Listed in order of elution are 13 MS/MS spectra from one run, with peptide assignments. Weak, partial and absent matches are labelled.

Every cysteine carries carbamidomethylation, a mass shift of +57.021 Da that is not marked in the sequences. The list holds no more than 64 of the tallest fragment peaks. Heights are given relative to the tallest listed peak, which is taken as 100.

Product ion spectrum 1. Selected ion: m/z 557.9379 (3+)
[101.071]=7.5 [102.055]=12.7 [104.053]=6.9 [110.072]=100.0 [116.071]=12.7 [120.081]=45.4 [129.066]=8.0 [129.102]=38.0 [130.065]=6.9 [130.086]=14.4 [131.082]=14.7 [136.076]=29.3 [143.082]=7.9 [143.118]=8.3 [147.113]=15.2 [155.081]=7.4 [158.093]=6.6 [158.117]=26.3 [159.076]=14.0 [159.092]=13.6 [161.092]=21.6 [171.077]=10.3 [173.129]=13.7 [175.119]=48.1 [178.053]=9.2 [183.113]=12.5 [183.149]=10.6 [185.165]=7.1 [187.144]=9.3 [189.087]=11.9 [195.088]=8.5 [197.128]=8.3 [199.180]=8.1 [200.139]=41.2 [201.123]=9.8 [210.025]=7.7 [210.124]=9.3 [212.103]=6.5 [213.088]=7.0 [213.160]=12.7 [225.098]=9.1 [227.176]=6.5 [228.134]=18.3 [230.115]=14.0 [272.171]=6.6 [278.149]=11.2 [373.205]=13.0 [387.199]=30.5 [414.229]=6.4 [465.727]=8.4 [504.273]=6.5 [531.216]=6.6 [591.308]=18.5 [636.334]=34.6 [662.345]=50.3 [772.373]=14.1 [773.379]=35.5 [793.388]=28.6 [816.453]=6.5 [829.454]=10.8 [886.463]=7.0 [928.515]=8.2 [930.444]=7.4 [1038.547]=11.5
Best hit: [+42.0106]-M[+15.9949]GPLGLDHMASSIER
Chance of being right: 90%
Other contenders: nothing close
Molecular formula: C69H114N20O24S2; Backbone bonds with an ion: 6 of 14
Matched peaks: 102.055 is immonium E | 104.053 is immonium M | 110.072 is immonium H | 158.093 is y1-NH3 | 175.119 is y1 | 465.727 is y8++ | 504.273 is y4 | 591.308 is y5 | 662.345 is y6 | 793.388 is y7 | 930.444 is y8

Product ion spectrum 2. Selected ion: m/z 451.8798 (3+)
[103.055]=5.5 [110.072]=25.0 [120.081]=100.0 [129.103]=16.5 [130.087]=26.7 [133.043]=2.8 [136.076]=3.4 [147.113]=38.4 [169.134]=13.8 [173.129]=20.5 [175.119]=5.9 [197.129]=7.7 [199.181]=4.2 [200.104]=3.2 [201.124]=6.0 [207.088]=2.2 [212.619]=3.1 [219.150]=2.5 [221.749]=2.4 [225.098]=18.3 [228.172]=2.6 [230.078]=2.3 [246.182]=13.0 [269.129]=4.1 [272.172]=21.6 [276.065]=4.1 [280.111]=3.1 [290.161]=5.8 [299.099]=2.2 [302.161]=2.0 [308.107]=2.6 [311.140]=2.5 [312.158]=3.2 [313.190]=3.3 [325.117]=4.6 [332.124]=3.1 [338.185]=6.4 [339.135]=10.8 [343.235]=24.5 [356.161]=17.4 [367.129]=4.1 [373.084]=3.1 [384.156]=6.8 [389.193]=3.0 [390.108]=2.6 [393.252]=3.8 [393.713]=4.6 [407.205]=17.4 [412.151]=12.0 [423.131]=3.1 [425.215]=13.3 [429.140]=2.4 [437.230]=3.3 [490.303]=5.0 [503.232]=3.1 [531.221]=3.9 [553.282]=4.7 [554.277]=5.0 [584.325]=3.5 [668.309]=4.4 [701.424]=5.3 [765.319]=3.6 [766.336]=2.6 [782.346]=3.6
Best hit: HSLSFNDCFVK
Chance of being right: 99%
Other contenders: nothing close
Molecular formula: C60H88N16O18S; Backbone bonds with an ion: 9 of 10
Matched peaks: 110.072 is immonium H | 120.081 is immonium F | 129.103 is y1-H2O | 130.087 is y1-NH3 | 133.043 is immonium C(cam) | 147.113 is y1 | 173.129 is int SL-CO | 197.129 is y3++ | 201.124 is int SL | 207.088 is b2-H2O | 225.098 is b2 | 228.172 is y2-H2O | 230.078 is int ND | 246.182 is y2 | 276.065 is int DC | 280.111 is int CF-CO | 308.107 is int CF | 338.185 is b3 | 390.108 is int NDC | 393.252 is y3 | 407.205 is b4-H2O | 423.131 is int DCF | 425.215 is b4 | 553.282 is y4 | 554.277 is b5-H2O | 668.309 is y5 | 765.319 is y6-NH3 | 782.346 is y6

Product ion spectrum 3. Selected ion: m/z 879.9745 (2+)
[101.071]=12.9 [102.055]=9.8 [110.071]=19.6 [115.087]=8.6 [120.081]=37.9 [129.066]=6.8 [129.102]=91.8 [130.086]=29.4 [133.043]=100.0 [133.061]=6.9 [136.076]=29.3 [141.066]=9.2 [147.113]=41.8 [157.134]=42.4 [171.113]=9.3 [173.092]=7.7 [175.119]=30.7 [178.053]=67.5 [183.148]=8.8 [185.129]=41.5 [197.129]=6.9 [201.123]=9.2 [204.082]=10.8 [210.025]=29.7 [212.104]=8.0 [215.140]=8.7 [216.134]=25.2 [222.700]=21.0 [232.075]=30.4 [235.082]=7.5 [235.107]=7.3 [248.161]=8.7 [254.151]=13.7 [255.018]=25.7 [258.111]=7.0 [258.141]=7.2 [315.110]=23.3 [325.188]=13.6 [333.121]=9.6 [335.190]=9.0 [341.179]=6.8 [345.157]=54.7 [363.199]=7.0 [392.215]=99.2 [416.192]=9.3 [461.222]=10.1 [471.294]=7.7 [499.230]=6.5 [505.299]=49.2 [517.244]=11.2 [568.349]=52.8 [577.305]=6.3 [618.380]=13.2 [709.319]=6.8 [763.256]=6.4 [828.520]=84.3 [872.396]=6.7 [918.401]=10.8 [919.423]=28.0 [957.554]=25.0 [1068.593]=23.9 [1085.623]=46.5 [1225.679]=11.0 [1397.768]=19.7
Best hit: ALCATR[+0.9840]QEPLLIGSTK
Chance of being right: 99%
Other contenders: nothing close
Molecular formula: C75H131N21O25S; Backbone bonds with an ion: 13 of 15
Matched peaks: 101.071 is immonium Q | 102.055 is immonium E | 129.102 is y1-H2O | 130.086 is y1-NH3 | 133.043 is immonium C(cam) | 147.113 is y1 | 157.134 is a2 | 171.113 is int IG | 173.092 is int AT | 185.129 is b2 | 204.082 is int CA-CO | 232.075 is int CA | 248.161 is y2 | 258.111 is int QE | 315.110 is int CAT-H2O | 333.121 is int CAT | 335.190 is y3 | 345.157 is b3 | 392.215 is y4 | 416.192 is b4 | 499.230 is b5-H2O | 505.299 is y5 | 517.244 is b5 | 618.380 is y6 | 828.520 is y8 | 957.554 is y9 | 1068.593 is y10-NH3 | 1085.623 is y10 | 1225.679 is y11-NH3 | 1397.768 is y13-NH3

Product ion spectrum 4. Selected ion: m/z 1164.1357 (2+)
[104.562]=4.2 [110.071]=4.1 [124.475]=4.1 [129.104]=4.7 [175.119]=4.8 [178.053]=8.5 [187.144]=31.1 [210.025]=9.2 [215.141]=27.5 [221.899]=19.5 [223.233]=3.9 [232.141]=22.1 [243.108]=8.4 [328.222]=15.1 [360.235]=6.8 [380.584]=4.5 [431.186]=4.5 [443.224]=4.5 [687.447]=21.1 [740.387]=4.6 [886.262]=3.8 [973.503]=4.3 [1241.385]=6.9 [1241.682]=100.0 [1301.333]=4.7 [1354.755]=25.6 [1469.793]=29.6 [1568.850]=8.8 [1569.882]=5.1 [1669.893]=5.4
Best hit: TILSNQTVDIPENVDITLKGR picked at isotope +1
Chance of being right: 90%
Other contenders: nothing close
Molecular formula: C100H172N28O35; Backbone bonds with an ion: 11 of 20
Matched peaks: 175.119 is y1 | 187.144 is a2 | 215.141 is b2 | 232.141 is y2 | 243.108 is int NQ | 328.222 is b3 | 360.235 is y3 | 431.186 is int SNQT | 443.224 is int LSNQ | 687.447 is y6 | 740.387 is b7-H2O | 1241.682 is y11 | 1354.755 is y12 | 1469.793 is y13 | 1568.850 is y14 | 1669.893 is y15

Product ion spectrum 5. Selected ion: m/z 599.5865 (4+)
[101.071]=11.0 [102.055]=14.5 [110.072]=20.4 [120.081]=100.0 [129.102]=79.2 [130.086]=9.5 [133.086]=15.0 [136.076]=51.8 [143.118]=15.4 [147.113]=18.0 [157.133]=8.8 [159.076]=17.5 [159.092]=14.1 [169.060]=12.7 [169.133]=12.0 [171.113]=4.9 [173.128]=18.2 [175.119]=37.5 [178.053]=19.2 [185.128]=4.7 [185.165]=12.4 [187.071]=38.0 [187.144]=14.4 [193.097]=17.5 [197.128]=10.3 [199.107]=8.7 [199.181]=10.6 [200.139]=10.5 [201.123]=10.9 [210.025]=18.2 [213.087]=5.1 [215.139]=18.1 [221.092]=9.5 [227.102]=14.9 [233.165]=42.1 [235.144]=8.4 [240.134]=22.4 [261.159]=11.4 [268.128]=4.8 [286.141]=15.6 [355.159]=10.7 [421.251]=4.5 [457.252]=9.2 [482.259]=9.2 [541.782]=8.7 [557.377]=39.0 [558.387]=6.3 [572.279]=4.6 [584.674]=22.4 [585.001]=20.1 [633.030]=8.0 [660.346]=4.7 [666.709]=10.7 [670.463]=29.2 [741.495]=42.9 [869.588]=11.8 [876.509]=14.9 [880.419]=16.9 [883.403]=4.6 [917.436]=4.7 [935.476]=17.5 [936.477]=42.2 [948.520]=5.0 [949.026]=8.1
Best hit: EGVLTGSPEQKEEAAKALGLVIR
Chance of being right: 90%
Other contenders: nothing close
Molecular formula: C104H179N29O35; Backbone bonds with an ion: 9 of 22
Matched peaks: 101.071 is immonium Q | 102.055 is a1 | 159.076 is a2 | 169.060 is b2-H2O | 175.119 is y1 | 187.071 is b2 | 268.128 is b3-H2O | 286.141 is b3 | 355.159 is int PEQ | 482.259 is b5-H2O | 557.377 is y5 | 584.674 is y16+++ | 670.463 is y6 | 741.495 is y7 | 869.588 is y8 | 876.509 is y16++ | 948.520 is y18++ | 949.026 is y18++ 13C

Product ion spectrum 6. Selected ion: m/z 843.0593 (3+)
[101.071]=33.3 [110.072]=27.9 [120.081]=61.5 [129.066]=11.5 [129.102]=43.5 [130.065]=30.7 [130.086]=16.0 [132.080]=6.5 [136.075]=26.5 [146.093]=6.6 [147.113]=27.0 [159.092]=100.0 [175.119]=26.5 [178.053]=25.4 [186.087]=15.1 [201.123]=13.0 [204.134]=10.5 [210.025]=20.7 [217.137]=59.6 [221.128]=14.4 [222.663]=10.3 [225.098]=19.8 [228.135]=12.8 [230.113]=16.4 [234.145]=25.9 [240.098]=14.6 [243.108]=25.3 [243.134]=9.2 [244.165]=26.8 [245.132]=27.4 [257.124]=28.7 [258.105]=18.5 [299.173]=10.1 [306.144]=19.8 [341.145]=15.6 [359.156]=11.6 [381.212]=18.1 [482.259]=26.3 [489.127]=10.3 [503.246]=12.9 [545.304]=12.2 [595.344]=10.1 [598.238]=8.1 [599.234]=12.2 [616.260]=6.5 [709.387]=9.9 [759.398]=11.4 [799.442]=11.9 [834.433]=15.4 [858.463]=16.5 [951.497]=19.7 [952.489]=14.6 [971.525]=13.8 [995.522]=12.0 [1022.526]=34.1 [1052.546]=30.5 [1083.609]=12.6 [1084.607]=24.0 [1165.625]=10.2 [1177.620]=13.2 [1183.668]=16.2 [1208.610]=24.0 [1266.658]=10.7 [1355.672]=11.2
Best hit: QETQEWNQQFWANQNLTFSK
Chance of being right: 99%
Other contenders: nothing close
Molecular formula: C113H159N31O36; Backbone bonds with an ion: 13 of 19
Matched peaks: 101.071 is a1 | 120.081 is immonium F | 129.102 is y1-H2O | 130.086 is y1-NH3 | 147.113 is y1 | 159.092 is immonium W | 186.087 is int AN | 228.135 is int NL | 230.113 is a2 | 234.145 is y2 | 240.098 is b2-H2O | 243.108 is int NQ | 257.124 is int QQ | 258.105 is b2 | 341.145 is b3-H2O | 359.156 is b3 | 381.212 is y3 | 482.259 is y4 | 503.246 is y9-NH3++ | 595.344 is y5 | 598.238 is b5-H2O | 599.234 is b5-NH3 | 616.260 is b5 | 709.387 is y6 | 951.497 is y8 | 1022.526 is y9 | 1208.610 is y10 | 1355.672 is y11
Likely interfering peptide: TFGLTLGHVVDEIQR, 2+, precursor 842.96. Ions: 175.119 is y1 | 306.144 is b3 | 545.304 is y4 | 759.398 is y6 | 858.463 is y7 | 995.522 is y8 | 1052.546 is y9 | 1165.625 is y10

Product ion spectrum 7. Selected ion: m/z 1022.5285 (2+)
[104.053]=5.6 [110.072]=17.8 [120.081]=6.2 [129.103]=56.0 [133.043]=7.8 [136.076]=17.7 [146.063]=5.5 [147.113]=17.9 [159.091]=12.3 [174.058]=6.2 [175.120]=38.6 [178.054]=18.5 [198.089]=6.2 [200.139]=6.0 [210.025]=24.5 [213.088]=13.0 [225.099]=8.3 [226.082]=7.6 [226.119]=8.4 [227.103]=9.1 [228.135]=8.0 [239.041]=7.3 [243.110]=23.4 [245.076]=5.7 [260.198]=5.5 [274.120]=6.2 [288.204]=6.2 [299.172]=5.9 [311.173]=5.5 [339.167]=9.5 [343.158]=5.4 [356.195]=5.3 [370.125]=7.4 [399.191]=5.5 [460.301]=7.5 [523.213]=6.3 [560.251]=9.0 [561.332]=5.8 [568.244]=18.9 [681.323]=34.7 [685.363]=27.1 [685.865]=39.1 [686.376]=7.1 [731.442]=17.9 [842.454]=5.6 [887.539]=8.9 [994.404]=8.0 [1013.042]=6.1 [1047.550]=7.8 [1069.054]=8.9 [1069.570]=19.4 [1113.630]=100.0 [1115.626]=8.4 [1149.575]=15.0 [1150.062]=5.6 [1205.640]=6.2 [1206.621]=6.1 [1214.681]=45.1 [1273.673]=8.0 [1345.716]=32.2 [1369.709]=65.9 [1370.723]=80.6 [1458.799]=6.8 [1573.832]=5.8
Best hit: QNIDN[+0.9840]LMTPEGVGLTTALR
Chance of being right: 65%
Other contenders: QNIDNLMTPEGVGLTTALR picked at isotope +1 (25%)
Matched peaks under the best match: 104.053 is immonium M | 175.120 is y1 | 225.099 is b2-H2O | 226.082 is b2-NH3 | 243.110 is b2 | 288.204 is y2 | 339.167 is b3-NH3 | 356.195 is b3 | 561.332 is y5 | 568.244 is b5-H2O | 681.323 is b6-H2O | 731.442 is y7 | 887.539 is y9 | 1113.630 is y11 | 1214.681 is y12 | 1345.716 is y13 | 1458.799 is y14 | 1573.832 is y15

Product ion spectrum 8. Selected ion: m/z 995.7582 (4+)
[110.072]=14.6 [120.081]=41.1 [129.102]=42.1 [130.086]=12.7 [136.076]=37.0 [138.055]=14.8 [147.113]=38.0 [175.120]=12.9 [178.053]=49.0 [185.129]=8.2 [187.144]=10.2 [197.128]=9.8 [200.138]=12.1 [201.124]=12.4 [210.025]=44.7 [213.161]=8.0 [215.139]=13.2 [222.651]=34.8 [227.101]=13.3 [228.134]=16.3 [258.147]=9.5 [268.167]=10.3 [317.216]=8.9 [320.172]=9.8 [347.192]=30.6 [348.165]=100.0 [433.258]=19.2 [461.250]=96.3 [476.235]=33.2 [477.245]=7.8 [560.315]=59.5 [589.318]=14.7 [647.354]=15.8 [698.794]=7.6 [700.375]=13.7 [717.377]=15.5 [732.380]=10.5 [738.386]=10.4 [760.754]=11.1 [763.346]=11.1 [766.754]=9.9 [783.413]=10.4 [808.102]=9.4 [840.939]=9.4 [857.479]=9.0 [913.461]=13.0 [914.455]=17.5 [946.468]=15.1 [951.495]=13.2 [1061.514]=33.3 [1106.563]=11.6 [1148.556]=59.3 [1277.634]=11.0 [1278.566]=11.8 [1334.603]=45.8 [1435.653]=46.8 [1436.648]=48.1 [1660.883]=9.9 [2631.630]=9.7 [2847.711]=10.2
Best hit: QVHLVSPLTTYMVPK[+42.0106]PEEINLLTGESDTQQIEAEK
Chance of being right: 90%
Other contenders: nothing close
Molecular formula: C175H283N43O60S; Backbone bonds with an ion: 10 of 34
Matched peaks: 110.072 is immonium H | 129.102 is y1-H2O | 130.086 is y1-NH3 | 136.076 is immonium Y | 147.113 is y1 | 187.144 is int LT-CO | 197.128 is int VP | 200.138 is a2 | 213.161 is int LV | 215.139 is int LT | 227.101 is int PE | 228.134 is b2 | 258.147 is y2-H2O | 268.167 is int PK[+42.0106] | 347.192 is y3 | 348.165 is b3-NH3 | 461.250 is b4-NH3 | 476.235 is y4 | 560.315 is b5-NH3 | 589.318 is y5 | 647.354 is b6-NH3 | 717.377 is y6 | 857.479 is b8-NH3 | 914.455 is y24+++ | 1061.514 is y9 | 1334.603 is y12 | 1435.653 is y13 | 1436.648 is y13 13C

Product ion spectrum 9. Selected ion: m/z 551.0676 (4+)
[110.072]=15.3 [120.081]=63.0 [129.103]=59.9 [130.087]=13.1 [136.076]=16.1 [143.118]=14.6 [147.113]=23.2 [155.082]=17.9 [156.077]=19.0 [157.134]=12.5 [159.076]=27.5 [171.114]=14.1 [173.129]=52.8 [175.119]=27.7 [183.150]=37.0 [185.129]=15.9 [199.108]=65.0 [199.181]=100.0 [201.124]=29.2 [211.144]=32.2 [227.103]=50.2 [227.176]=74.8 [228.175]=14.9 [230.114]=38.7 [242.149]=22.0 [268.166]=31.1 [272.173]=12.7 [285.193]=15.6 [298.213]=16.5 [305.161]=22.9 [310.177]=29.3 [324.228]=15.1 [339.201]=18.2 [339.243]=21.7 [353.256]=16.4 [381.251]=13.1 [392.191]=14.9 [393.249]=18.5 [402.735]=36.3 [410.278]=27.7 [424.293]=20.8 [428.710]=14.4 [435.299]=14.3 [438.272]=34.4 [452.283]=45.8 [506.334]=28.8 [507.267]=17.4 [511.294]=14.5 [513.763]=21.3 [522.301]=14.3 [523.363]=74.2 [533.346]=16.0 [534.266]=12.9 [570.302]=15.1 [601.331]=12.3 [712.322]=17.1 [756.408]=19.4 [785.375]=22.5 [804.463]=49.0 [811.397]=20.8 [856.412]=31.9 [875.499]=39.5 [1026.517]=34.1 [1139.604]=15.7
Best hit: LSPEPLKALLLGLACNHNLK
Chance of being right: 90%
Other contenders: nothing close
Molecular formula: C99H169N27O27S; Backbone bonds with an ion: 7 of 19
Matched peaks: 110.072 is immonium H | 129.103 is y1-H2O | 130.087 is y1-NH3 | 147.113 is y1 | 173.129 is a2 | 201.124 is b2 | 428.710 is y7++ | 513.763 is y9++ | 522.301 is y14+++ | 570.302 is y10++ | 785.375 is y6 | 856.412 is y7 | 1026.517 is y9 | 1139.604 is y10

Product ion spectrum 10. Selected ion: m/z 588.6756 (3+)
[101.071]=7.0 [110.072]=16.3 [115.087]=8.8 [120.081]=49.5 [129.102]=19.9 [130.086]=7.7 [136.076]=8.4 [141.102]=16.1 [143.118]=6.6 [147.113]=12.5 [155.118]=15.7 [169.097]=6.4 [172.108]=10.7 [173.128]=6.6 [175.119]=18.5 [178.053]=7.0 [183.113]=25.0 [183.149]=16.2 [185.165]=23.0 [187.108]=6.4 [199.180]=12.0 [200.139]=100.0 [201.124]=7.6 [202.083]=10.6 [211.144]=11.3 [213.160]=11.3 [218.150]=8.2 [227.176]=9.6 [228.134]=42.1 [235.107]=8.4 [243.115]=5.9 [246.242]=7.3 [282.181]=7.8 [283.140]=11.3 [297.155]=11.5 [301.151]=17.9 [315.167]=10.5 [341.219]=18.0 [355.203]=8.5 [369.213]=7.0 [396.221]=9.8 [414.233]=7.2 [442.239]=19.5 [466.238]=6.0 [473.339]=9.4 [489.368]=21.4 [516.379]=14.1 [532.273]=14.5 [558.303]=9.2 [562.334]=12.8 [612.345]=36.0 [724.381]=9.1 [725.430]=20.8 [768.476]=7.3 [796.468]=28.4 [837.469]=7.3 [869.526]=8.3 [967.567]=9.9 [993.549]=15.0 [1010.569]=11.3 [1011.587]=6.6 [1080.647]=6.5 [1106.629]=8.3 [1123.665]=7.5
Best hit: NLLNSVIGR[+0.9840]ALGISHAK
Chance of being right: 98%
Other contenders: nothing close
Molecular formula: C77H134N24O23; Backbone bonds with an ion: 11 of 16
Matched peaks: 110.072 is immonium H | 129.102 is y1-H2O | 130.086 is y1-NH3 | 147.113 is y1 | 169.097 is int SV-H2O | 185.165 is int VI-CO | 187.108 is int SV | 199.180 is int LL-CO | 200.139 is a2 | 201.124 is y2-NH3 | 202.083 is int NS | 213.160 is int VI | 218.150 is y2 | 227.176 is int LL | 228.134 is b2 | 283.140 is int NSV-H2O | 297.155 is int LNS-H2O | 301.151 is int NSV | 315.167 is int LNS | 341.219 is b3 | 355.203 is y3 | 414.233 is int LNSV | 442.239 is y4 | 562.334 is y11++ | 612.345 is y6 | 725.430 is y7 | 796.468 is y8 | 993.549 is y10-NH3 | 1010.569 is y10 | 1106.629 is y11-NH3 | 1123.665 is y11

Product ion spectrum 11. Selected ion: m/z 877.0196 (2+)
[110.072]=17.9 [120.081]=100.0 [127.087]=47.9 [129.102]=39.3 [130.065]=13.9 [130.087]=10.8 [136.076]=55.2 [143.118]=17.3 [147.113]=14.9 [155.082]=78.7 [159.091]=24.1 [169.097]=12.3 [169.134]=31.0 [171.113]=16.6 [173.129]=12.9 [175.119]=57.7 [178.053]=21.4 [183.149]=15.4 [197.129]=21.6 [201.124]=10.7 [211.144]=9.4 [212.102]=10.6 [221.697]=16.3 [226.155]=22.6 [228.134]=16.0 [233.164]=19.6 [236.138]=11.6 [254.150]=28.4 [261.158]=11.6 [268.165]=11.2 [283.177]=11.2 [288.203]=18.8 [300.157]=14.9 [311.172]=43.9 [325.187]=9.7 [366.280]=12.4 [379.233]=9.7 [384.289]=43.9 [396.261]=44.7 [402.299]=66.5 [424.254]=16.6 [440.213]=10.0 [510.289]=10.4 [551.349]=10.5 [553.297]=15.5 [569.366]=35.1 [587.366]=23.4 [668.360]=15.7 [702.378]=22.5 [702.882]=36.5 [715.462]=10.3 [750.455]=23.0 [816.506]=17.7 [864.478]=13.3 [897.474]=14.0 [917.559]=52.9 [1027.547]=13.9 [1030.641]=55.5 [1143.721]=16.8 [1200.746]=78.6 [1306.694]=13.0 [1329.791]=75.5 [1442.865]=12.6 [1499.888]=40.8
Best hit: GPVGLEGLLTTKWLLR
Chance of being right: 99%
Other contenders: nothing close
Molecular formula: C82H137N21O21; Backbone bonds with an ion: 13 of 15
Matched peaks: 127.087 is a2 | 143.118 is int GL-CO | 155.082 is b2 | 159.091 is immonium W | 169.134 is int PV-CO | 171.113 is int GL | 175.119 is y1 | 197.129 is int PV | 226.155 is a3 | 236.138 is b3-H2O | 254.150 is b3 | 283.177 is a4 | 288.203 is y2 | 300.157 is int GLE | 311.172 is b4 | 396.261 is a5 | 424.254 is b5 | 553.297 is b6 | 587.366 is y4 | 715.462 is y5 | 750.455 is y13++ | 816.506 is y6 | 917.559 is y7 | 1030.641 is y8 | 1143.721 is y9 | 1200.746 is y10 | 1329.791 is y11 | 1442.865 is y12 | 1499.888 is y13

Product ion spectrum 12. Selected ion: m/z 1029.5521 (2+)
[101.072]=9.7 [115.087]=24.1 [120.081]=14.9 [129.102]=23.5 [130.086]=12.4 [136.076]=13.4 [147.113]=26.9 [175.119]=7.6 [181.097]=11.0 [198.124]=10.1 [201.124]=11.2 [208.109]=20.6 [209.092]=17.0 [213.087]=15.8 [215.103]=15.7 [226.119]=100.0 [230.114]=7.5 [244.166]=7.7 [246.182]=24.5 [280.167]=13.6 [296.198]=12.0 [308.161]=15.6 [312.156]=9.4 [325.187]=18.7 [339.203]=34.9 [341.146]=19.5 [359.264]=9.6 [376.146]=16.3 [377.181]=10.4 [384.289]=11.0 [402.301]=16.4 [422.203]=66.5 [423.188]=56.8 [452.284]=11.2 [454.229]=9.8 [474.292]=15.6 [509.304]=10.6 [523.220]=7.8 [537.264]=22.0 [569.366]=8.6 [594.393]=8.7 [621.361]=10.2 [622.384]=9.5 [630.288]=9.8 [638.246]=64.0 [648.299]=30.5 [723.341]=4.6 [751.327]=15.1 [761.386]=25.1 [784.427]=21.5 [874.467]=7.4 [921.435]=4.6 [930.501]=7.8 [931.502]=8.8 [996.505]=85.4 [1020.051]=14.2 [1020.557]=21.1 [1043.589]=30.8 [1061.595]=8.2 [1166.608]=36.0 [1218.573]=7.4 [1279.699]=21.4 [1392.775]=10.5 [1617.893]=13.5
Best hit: QPVDPQLLGIPDYFDIVK picked at isotope +1
Chance of being right: 90%
Other contenders: nothing close
Molecular formula: C97H149N21O28; Backbone bonds with an ion: 14 of 17
Matched peaks: 101.072 is a1 | 120.081 is immonium F | 129.102 is y1-H2O | 130.086 is y1-NH3 | 136.076 is immonium Y | 147.113 is y1 | 198.124 is a2 | 208.109 is b2-H2O | 209.092 is b2-NH3 | 213.087 is int DP | 215.103 is int VD | 226.119 is b2 | 246.182 is y2 | 308.161 is b3-NH3 | 312.156 is int PVD | 325.187 is b3 | 339.203 is int PQL | 341.146 is int DPQ | 359.264 is y3 | 422.203 is b4-H2O | 423.188 is b4-NH3 | 452.284 is int PQLL | 454.229 is int DPQL | 474.292 is y4 | 523.220 is int PDYF | 537.264 is b5 | 621.361 is y5 | 638.246 is int PDYFD | 648.299 is b6-NH3 | 751.327 is int PDYFDI | 761.386 is b7-NH3 | 784.427 is y6 | 874.467 is b8-NH3 | 930.501 is b9-H2O | 931.502 is b9-H2O 13C | 996.505 is y8 | 1020.051 is prec-H2O++ | 1020.557 is prec-H2O++ 13C | 1043.589 is b10-H2O | 1061.595 is b10 | 1166.608 is y10 | 1279.699 is y11 | 1392.775 is y12 | 1617.893 is y14

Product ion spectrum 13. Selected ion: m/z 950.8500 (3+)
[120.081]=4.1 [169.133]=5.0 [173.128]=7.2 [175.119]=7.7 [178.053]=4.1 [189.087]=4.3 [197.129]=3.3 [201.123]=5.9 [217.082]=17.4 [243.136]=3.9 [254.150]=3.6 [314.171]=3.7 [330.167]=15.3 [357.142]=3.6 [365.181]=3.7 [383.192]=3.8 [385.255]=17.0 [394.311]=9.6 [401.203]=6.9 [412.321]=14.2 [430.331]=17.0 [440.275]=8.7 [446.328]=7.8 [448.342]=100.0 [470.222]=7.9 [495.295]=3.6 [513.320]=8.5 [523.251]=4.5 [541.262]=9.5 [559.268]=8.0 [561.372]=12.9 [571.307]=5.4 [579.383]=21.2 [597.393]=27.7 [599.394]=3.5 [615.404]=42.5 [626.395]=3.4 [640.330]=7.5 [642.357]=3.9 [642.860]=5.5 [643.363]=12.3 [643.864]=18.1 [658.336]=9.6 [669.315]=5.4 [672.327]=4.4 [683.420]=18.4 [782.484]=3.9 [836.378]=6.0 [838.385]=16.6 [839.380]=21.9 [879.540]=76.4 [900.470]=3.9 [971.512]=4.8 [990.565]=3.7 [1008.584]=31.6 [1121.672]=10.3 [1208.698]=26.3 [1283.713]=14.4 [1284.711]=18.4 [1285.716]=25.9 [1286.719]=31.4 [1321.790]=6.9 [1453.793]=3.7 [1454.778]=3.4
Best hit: SELASAVLEAVENNTLSIEPVGLQPIR picked at isotope +1
Chance of being right: 90%
Other contenders: nothing close
Molecular formula: C124H209N33O43; Backbone bonds with an ion: 18 of 26
Matched peaks: 175.119 is y1 | 189.087 is a2 | 217.082 is b2 | 254.150 is int PVG | 314.171 is int ELA | 330.167 is b3 | 383.192 is b4-H2O | 385.255 is y3 | 401.203 is b4 | 440.275 is y8++ | 470.222 is b5-H2O | 495.295 is int PVGLQ | 513.320 is y4 | 541.262 is b6-H2O | 559.268 is b6 | 626.395 is y5 | 640.330 is b7-H2O | 658.336 is b7 | 683.420 is y6 | 782.484 is y7 | 879.540 is y8 | 900.470 is b9 | 971.512 is b10 | 990.565 is y9-H2O | 1008.584 is y9 | 1121.672 is y10 | 1208.698 is y11 | 1321.790 is y12

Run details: This sample is of Homo sapiens origin. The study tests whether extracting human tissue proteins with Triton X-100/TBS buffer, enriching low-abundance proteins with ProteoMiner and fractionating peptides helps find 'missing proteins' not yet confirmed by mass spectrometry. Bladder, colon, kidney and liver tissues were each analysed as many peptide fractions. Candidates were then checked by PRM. Sample conditions: material: colon tissue; method: LC-MS/MS, Q Exactive HF. The peptides come from proteins digested with trypsin. Precursors were fragmented using HCD.